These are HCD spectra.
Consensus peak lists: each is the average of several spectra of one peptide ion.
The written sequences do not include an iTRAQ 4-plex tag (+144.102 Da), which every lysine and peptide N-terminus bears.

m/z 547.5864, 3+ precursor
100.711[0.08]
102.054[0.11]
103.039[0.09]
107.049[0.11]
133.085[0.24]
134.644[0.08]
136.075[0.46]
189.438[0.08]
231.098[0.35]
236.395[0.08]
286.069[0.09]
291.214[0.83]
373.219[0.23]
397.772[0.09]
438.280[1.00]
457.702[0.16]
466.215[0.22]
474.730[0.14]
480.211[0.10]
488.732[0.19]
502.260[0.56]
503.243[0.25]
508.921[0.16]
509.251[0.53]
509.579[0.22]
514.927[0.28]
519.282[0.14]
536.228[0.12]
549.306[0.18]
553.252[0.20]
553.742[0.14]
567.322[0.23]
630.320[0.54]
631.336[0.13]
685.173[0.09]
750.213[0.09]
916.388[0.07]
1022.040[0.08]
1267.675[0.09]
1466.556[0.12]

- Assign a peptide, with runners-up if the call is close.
  1. DIEQYS[Phospho]NEFK, 95%

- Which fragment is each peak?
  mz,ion
291.214,y1+
438.280,y2+
567.322,y3+
373.219,b2+
502.260,b3+
630.320,b4+
549.306,y3-H2O+
514.927,parent-H3PO4+++
102.054,Imm-E
136.075,Imm-Y